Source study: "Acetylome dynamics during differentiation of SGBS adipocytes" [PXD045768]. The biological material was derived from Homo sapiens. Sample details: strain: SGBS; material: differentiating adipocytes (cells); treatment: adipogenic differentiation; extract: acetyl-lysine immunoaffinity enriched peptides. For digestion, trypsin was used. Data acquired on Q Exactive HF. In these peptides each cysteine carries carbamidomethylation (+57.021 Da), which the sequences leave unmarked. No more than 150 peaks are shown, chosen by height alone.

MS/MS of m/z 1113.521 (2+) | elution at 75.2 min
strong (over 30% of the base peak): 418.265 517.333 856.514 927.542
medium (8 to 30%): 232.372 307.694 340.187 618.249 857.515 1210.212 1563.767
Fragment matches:
y3+	418.265
y4+	517.333
y7+	856.514
y8+	927.542
y13+	1563.767
int PIE	340.187
y7+ iso1	857.515
Possible peptides:
- AANDAGYFNDEMAPIEVK(+42.01)TK, likely, 80%
- AANDAGYFNDEMAPIEVKTK(+42.01), long shot, 10%
The peaks do not settle the modification site.
Taxon: Homo sapiens
Neutral mass: 2225.027 Da